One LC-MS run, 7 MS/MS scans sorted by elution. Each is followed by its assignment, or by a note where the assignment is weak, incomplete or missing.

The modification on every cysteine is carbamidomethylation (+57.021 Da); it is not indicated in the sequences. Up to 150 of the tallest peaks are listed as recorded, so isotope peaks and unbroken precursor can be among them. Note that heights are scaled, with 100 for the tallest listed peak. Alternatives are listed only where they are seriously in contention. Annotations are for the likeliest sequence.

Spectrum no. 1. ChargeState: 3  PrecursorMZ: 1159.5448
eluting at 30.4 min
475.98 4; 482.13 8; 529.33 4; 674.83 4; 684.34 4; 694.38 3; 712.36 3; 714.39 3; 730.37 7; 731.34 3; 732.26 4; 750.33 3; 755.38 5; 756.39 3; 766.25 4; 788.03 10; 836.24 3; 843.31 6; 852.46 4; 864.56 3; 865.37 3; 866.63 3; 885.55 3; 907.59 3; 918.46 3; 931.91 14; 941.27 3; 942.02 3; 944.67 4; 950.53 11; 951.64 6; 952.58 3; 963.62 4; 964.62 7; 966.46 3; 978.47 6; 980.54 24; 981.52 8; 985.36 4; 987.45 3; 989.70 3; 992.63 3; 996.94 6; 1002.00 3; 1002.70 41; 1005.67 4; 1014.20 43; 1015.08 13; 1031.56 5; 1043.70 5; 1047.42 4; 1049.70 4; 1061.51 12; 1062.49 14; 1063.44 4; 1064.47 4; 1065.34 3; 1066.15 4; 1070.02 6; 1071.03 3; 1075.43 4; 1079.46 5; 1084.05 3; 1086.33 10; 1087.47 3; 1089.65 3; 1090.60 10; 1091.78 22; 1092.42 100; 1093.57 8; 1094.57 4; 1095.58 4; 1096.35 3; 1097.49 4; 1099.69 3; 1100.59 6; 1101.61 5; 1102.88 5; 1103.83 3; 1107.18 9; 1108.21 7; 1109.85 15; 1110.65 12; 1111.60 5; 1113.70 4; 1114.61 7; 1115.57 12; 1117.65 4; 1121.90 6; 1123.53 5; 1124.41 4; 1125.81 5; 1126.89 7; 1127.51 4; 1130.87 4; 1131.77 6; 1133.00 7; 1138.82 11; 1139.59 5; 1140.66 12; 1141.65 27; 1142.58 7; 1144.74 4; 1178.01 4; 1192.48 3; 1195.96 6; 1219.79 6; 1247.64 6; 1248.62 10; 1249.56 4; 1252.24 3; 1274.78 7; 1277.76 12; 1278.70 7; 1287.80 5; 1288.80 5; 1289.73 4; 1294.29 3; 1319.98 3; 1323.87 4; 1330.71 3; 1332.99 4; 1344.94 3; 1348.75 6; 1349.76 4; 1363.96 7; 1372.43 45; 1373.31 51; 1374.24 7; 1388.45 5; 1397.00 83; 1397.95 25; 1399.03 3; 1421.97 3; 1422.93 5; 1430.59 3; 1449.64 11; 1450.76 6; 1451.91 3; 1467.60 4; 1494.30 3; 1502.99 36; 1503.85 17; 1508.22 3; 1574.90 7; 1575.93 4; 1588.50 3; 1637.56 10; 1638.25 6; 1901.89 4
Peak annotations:
529.33	y4
684.34	b7
755.38	y6
788.03	y15++
931.91	y26+++
980.54	y9
981.52	y9 M+1
1014.20	y19++
1107.18	y21++
1109.85	y10
1248.62	b24++
1277.76	y12
1278.70	y12 M+1
1348.75	y13
1349.76	y13 M+1
1397.00	y26++
1449.64	b14
1450.76	b14 M+1
1502.99	y28++
1574.90	y15
1575.93	y15 M+1
1637.56	y31++
1901.89	b18
Peptide call: TTPGDPDPEQKPGEPPEEPEAPAEPGAPEPERK picked at isotope +1
Match confidence: 90%
Molecular formula: C149H227N39O57 | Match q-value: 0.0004 | Protein: Uncharacterized protein (CHLRE_07g334600v5, A0A2K3DK36) | Order not shown by the fragments: P3-D5, P6-D7, P8-P12, G13-E14, P15-E18, P19-E20, P22-A23, P25-A27, P28-E29, P30-K33

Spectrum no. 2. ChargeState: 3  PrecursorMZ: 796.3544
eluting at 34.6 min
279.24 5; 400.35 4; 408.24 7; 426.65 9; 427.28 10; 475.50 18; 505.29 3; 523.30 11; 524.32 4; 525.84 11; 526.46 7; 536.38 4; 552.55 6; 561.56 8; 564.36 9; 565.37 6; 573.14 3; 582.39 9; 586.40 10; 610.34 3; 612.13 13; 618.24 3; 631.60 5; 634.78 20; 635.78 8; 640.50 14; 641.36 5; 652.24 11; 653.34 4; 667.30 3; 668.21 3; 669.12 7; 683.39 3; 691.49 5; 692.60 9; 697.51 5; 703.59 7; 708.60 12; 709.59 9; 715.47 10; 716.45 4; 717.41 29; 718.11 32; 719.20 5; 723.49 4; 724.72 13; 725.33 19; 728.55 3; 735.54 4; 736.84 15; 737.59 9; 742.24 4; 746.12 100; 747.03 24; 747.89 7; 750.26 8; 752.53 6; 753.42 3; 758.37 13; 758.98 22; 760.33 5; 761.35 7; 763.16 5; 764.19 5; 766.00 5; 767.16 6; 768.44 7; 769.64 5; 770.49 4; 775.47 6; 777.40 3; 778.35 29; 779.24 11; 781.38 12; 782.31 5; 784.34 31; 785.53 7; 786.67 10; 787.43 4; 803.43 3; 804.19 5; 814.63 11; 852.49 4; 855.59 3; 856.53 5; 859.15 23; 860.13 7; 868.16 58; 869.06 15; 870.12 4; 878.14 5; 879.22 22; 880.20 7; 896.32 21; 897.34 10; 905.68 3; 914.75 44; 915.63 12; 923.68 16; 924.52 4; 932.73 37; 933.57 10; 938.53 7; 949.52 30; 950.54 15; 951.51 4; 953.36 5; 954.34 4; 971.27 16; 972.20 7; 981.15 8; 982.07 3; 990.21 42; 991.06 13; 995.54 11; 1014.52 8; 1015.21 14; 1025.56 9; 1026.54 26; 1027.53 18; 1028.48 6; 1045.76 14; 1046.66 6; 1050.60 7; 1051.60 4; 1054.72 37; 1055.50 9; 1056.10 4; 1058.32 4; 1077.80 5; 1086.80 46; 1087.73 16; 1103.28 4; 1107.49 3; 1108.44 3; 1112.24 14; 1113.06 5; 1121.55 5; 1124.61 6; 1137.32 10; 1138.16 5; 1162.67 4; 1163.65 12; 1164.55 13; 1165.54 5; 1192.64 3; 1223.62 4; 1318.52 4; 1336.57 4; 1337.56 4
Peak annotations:
279.24	b2
408.24	b3
475.50	y8++
523.30	b4
524.32	b4 M+1
525.84	y9++ or b9++
586.40	y5
612.13	y11++
640.50	y12++
652.24	b5
653.34	b5 M+1
715.47	y6
716.45	y6 M+1
717.41	y14++
746.12	y15++
758.98	b15-H2O++
781.38	b6
782.31	b6 M+1
852.49	y7
868.16	y17++
896.32	b7
897.34	b7 M+1
932.73	y18++
949.52	y8
950.54	y8 M+1
953.36	b8
990.21	y19++
1054.72	y20++
1107.49	b10
1112.24	y21++
1121.55	y10
1164.55	b11
1165.54	b11 M+1
Peptide call: YDEDEEDGPGGTATPHEGLQLR picked at isotope +1
Match confidence: 99%
Molecular formula: C99H148N28O41 | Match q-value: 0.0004 | Protein: PPM-type phosphatase domain-containing protein (CHLRE_03g201400v5, A0A2K3DZC7) | Order not shown by the fragments: P9-G10, A13-T14, G18-R22

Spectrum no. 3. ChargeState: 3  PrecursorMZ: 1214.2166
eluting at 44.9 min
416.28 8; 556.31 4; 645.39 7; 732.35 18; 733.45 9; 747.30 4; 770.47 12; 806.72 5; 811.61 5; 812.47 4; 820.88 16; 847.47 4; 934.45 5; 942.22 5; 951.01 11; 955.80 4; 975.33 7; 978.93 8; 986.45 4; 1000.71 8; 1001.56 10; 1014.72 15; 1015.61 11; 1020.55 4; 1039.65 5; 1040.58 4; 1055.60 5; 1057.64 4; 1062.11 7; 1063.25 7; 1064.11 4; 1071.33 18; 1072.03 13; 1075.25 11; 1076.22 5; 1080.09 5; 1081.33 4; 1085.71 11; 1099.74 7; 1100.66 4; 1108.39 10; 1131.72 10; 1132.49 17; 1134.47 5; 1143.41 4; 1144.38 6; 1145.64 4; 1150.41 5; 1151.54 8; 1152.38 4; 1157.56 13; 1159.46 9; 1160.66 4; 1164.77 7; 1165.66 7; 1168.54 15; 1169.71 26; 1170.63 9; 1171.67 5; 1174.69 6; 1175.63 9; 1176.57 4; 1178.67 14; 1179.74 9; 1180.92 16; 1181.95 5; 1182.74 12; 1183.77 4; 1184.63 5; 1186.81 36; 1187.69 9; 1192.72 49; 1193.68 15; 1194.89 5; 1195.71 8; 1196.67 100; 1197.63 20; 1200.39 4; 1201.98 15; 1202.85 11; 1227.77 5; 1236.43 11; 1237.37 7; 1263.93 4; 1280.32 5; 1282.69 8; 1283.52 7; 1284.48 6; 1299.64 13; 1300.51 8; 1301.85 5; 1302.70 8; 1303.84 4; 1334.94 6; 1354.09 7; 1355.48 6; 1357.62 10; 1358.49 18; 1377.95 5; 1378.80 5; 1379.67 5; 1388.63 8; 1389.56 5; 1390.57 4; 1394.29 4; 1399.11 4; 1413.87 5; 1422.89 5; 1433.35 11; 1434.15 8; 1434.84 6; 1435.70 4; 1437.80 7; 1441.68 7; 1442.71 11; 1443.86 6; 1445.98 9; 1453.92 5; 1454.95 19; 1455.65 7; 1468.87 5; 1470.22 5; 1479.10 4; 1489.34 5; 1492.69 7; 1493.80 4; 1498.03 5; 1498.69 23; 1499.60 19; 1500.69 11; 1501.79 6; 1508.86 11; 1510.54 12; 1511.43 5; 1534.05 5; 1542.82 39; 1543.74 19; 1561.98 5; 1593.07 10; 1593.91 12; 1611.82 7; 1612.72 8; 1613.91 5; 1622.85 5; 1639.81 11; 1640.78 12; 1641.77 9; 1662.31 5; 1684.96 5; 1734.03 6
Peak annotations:
556.31	b5
645.39	y6
732.35	y7
733.45	y7 M+1
820.88	b14++
847.47	y8
934.45	y9
951.01	b16++
1108.39	y30+++
1131.72	y21++
1151.54	y11-NH3 or y31-H2O+++
1157.56	b10-NH3 or y31+++
1168.54	y11
1174.69	b10
1441.68	y14
1454.95	b26++
1498.69	y15
1499.60	y15 M+1
1542.82	y28++
1611.82	y16
Peptide call: VAFHTPQQQHGFN(+0.98)FPYQIGSADSM(+15.99)SDSPSSAQR picked at isotope +1
Match confidence: 40%
Other possibilities: VAFHTPQQQ(+0.98)HGFNFPYQIGSADSM(+15.99)SDSPSSAQR picked at isotope +1 (20%); VAFHTPQQ(+0.98)QHGFNFPYQIGSADSM(+15.99)SDSPSSAQR picked at isotope +1 (15%); VAFHTPQ(+0.98)QQHGFNFPYQIGSADSM(+15.99)SDSPSSAQR picked at isotope +1 (15%)
Protein: Protein phosphatase (CHLRE_06g256300v5, A8HY41)

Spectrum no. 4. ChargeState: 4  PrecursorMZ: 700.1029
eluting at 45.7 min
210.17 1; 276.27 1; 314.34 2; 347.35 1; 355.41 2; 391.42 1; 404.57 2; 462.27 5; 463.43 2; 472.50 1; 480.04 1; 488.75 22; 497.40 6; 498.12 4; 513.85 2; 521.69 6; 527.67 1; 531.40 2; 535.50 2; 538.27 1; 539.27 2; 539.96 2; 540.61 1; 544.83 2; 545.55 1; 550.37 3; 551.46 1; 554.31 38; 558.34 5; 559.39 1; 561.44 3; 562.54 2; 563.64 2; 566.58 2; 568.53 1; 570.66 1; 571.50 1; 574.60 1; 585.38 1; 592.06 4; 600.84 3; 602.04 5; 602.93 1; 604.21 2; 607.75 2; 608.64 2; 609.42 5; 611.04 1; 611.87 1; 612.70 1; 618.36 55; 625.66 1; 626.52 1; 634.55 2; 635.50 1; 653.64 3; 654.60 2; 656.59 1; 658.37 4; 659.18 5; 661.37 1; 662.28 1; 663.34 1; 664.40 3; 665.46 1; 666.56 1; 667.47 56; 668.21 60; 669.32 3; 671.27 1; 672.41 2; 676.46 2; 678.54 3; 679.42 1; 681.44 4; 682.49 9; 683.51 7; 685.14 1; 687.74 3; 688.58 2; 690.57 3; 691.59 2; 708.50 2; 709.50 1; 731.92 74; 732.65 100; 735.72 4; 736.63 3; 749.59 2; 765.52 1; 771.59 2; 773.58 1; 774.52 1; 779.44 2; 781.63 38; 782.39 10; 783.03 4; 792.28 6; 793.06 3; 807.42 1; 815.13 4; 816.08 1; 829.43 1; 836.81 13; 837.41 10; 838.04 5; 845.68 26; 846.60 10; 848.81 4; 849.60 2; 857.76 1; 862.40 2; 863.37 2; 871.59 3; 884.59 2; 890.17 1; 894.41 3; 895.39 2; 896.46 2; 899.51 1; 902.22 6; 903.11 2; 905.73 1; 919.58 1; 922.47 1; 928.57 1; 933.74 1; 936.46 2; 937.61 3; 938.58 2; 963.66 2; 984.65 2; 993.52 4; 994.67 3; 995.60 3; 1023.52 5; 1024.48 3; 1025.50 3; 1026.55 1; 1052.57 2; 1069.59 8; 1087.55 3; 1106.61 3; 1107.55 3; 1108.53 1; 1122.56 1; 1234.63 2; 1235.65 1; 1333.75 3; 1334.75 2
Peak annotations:
667.47	b12++
731.92	y12++
781.63	y13++
836.81	y14-H2O++ or y14-NH3++
845.68	y14++
937.61	y16++
993.52	b9
994.67	b9 M+1
1106.61	b10
1107.55	b10 M+1
1333.75	b12
1334.75	b12 M+1
Peptide call: KPAHEMLDALQVPYEDEGHYVVVR picked at isotope +2
Match confidence: 90%
Molecular formula: C125H191N33O38S | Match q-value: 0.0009 | Protein: Thiamine thiazole synthase, chloroplastic (THI1, A8J9T5) | Order not shown by the fragments: K1-D8, P13-R24

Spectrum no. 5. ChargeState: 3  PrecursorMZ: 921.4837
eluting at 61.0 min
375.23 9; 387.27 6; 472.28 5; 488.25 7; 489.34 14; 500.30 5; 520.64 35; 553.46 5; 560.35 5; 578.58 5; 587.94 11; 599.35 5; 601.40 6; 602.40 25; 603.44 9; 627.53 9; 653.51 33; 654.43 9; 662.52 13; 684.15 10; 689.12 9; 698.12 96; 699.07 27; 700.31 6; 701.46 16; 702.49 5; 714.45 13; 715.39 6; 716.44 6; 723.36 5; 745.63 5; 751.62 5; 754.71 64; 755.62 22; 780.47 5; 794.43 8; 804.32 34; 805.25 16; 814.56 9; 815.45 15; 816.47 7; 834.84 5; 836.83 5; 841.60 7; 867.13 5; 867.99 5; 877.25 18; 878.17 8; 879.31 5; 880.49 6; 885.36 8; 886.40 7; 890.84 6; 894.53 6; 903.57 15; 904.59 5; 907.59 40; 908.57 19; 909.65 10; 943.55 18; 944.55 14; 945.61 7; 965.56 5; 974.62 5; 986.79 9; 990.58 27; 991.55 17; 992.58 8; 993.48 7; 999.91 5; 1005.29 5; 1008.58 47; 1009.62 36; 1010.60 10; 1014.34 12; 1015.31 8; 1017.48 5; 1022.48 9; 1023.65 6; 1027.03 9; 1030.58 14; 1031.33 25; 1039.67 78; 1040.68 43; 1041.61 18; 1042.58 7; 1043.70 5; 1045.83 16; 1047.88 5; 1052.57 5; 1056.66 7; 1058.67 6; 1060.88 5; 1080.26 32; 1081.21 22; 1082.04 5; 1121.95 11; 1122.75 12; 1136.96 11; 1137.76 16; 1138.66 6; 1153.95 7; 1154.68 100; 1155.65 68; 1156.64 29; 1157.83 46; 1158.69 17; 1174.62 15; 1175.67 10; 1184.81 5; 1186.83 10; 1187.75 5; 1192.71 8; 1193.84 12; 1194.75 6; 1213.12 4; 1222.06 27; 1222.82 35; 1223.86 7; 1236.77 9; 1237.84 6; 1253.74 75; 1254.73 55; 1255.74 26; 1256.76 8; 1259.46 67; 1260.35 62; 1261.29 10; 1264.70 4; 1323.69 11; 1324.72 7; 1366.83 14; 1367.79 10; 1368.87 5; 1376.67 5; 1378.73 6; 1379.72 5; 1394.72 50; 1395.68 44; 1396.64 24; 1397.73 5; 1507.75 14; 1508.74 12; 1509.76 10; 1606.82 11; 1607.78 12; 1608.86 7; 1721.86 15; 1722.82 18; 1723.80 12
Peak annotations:
375.23	y3
472.28	y4-NH3
489.34	y4
520.64	y9++
560.35	b5
602.40	y5
603.44	y5 M+1
627.53	y11++
653.51	b12-H2O++
662.52	b12++
684.15	y12++
689.12	b13-H2O++
698.12	b13++
701.46	y6
702.49	y6 M+1
723.36	b6
754.71	b14++
794.43	b7
804.32	b15++
814.56	y7
877.25	y16++
907.59	b8
908.57	b8 M+1
990.58	b9-H2O
991.55	b9-H2O M+1
1008.58	b9
1009.62	b9 M+1
1030.58	b19++
1039.67	y9
1040.68	y9 M+1
1080.26	b20++
1136.96	b21++
1154.68	y10
1155.65	y10 M+1
1174.62	b11-H2O
1175.67	b11-H2O M+1
1192.71	b11
1193.84	b22++
1253.74	y11
1254.73	y11 M+1
1259.46	b23++
1323.69	b12
1324.72	b12 M+1
1366.83	y12
1367.79	y12 M+1
1376.67	b13-H2O
1394.72	b13
1395.68	b13 M+1
1507.75	b14
1508.74	b14 M+1
1606.82	b15
1607.78	b15 M+1
1721.86	b16
1722.82	b16 M+1
Peptide call: YPLADYALTPSMAIVDPQLVLNMPK picked at isotope +2
Match confidence: 98%
Molecular formula: C127H202N28O36S2 | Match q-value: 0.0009 | Order not shown by the fragments: Y1-D5, P10-S11, P17-Q18, P24-K25

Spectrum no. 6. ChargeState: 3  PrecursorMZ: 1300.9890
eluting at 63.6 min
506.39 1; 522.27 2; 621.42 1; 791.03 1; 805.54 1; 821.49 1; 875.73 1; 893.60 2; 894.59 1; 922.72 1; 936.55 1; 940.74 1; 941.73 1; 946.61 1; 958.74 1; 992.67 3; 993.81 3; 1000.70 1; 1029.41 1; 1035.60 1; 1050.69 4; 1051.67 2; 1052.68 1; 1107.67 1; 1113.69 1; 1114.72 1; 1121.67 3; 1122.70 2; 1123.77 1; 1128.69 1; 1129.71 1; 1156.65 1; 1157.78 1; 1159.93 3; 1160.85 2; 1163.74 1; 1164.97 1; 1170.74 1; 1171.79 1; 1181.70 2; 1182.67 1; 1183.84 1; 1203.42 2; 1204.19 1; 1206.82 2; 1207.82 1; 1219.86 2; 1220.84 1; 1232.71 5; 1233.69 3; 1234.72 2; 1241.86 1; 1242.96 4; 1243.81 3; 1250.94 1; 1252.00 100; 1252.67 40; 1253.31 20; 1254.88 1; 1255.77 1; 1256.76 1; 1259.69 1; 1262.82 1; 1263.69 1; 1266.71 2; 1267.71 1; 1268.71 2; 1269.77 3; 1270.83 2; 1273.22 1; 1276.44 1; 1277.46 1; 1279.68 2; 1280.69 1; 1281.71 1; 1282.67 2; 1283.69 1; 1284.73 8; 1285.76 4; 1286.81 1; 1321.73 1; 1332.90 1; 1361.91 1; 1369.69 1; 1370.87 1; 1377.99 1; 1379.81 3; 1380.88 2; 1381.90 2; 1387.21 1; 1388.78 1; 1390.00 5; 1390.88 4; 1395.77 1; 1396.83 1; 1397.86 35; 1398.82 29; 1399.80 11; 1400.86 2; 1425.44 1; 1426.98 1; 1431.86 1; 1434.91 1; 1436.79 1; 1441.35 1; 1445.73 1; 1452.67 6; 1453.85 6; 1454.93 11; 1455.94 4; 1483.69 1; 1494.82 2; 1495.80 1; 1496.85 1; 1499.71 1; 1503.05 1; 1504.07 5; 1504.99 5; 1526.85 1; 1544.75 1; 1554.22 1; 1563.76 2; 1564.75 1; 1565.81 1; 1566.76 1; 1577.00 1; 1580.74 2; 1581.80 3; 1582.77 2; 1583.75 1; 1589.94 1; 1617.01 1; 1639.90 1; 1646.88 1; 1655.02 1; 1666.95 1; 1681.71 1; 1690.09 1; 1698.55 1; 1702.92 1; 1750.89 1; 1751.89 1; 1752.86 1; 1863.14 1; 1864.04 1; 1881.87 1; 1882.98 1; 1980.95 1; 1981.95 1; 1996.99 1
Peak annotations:
992.67	b10
1050.69	y9
1051.67	y9 M+1
1121.67	b11
1122.70	b11 M+1
1181.70	y10
1182.67	y10 M+1
1252.00	y23++
1252.67	b24++
1279.68	y11-NH3
1280.69	y11-NH3 M+1
1284.73	b12
1285.76	b12 M+1
1379.81	b13-H2O
1380.88	b13-H2O M+1
1390.00	y25++
1397.86	b13
1398.82	b13 M+1
1452.67	y13
1453.85	y13 M+1
1504.07	y27++
1581.80	b15
1582.77	b15 M+1
Peptide call: GVQPLLDAVVEYLPSPLDIEAVQGVDMNDAEVSM(+15.99)IR picked at isotope +2
Match confidence: 85%
Molecular formula: C170H276N42O58S2 | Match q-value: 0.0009 | Protein: Elongation factor G, chloroplastic (CHLRE_02g076250v5, A0A2K3E076) | Order not shown by the fragments: G1-V9, P14-S15, P16-Q23, V25-D26, N28-R36

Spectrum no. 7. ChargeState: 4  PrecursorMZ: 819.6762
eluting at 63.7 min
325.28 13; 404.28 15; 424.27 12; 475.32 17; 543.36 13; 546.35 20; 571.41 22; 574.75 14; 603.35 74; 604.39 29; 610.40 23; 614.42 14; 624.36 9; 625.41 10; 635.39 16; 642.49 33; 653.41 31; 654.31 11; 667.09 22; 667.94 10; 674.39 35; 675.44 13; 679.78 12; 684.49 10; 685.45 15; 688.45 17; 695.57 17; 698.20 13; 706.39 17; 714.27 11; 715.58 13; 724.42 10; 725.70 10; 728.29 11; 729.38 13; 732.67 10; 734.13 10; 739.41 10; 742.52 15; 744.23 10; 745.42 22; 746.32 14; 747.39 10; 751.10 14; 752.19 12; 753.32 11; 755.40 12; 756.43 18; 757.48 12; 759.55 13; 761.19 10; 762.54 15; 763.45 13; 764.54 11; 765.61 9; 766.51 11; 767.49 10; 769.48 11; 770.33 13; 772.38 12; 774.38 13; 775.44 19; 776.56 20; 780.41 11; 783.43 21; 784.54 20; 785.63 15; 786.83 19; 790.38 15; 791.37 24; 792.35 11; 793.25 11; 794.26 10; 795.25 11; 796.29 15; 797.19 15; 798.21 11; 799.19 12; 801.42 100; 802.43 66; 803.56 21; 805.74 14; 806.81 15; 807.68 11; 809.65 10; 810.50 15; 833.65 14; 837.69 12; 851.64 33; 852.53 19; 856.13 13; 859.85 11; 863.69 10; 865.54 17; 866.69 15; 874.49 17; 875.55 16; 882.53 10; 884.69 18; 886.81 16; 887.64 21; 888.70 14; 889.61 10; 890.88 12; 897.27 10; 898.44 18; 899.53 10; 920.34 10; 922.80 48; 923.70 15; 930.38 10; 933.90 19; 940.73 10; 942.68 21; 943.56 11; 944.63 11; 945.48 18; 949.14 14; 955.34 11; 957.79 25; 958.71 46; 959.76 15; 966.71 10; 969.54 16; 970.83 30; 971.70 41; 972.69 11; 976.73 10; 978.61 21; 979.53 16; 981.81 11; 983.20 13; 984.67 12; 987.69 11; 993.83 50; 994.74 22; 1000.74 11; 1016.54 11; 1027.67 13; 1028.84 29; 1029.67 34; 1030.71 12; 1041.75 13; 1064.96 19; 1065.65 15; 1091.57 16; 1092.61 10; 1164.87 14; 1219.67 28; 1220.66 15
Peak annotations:
404.28	y4
475.32	y5
546.35	y6
603.35	y7
604.39	y7 M+1
653.41	b8
654.31	b8 M+1
674.39	y8
675.44	y8 M+1
745.42	y9
746.32	y9 M+1
851.64	b19++
874.49	y10
922.80	b21++
942.68	y22++
945.48	y11
978.61	b11
979.53	b11 M+1
993.83	b23++
1016.54	y12
1027.67	y24++
1091.57	b12 or y26++
1219.67	b14
1220.66	b14 M+1
Peptide call: AGGAGPELPLDLGALGQLAAAAAAAEAAEAAGAAEAGK picked at isotope +3
Match confidence: 90%
Molecular formula: C140H230N40O50 | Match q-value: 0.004 | Protein: phosphoglucomutase (alpha-D-glucose-1,6-bisphosphate-dependent) (CHLRE_03g144707v5, A0A2K3DV69) | Order not shown by the fragments: A1-L8, P9-D11, L12-A14, L15-G16, Q17-A19, A24-E26, E35-K38

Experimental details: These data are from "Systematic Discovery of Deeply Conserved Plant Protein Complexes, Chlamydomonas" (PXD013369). Taxonomy: Chlamydomonas reinhardtii. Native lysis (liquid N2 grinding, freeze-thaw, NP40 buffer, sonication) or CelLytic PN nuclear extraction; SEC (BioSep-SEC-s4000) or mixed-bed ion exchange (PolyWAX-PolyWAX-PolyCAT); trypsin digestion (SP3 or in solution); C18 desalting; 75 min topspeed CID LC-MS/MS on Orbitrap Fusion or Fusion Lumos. Peptides were generated by digestion with trypsin. Method used for fragmentation: CID. The fragment scans are low resolution (about ±0.5 m/z).